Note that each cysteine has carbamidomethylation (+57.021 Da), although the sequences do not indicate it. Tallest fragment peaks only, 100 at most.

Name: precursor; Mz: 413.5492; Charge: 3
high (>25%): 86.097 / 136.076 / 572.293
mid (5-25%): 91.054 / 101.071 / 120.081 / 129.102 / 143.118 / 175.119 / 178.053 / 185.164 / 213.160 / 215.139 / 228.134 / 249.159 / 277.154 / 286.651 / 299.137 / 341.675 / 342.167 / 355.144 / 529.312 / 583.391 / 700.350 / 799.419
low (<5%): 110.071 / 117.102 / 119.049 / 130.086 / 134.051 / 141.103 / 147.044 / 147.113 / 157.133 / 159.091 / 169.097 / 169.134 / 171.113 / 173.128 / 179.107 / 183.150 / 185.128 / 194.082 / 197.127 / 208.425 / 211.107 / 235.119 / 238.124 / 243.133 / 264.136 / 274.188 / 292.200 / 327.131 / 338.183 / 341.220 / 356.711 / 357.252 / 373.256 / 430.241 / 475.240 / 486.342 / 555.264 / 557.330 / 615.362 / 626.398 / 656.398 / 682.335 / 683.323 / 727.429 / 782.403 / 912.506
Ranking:
1. YYLVQPHYR, firm
Chemical formula: C60H83N15O14 | Calculated monoisotopic mass: 1237.6244 Da | Error: +1.1 ppm | Share of listed intensity explained: 66% | Protein: Cysteine--tRNA ligase (cysS, A0A9R0P720) | Location: 261-269 | Protein's organism: Amycolatopsis mediterranei | Observed mass: 1237.626 Da
Peak labels: L/I immonium at 86.10 | Q immonium at 101.07 | H immonium at 110.07 | Y immonium at 136.08 | y1 at 175.12 | internal LV-CO at 185.16 | internal LV at 213.16 | internal VQ at 228.13 | internal PH at 235.12 | y3²⁺ at 238.12 | internal YL-CO at 249.16 | internal YL at 277.15 | y4²⁺ at 286.65 | a2 at 299.14 | b2 at 327.13 | y2 at 338.18 | internal LVQ at 341.22 | y5-NH3²⁺ at 342.17 | y3 at 475.24 | y4-NH3 at 555.26 | y4 at 572.29 | y5-NH3 at 683.32 | y5 at 700.35 | y6-NH3 at 782.40 | y6 at 799.42 | y7 at 912.51

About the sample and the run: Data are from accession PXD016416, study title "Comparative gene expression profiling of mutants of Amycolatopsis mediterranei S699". The sample material stems from Amycolatopsis mediterranei S699. Proteome profiling compares wild type Amycolatopsis mediterranei S699 with the mutant DCO#34, which produces 24-desmethylrifamycin B, at 42 h and 96 h of growth to study how rifamycin and its analog are made. A strain that does not produce the analog serves as negative control. Conditions of this sample: material: cells. Proteolysis was carried out with trypsin. Acquisition instrument: Q Exactive.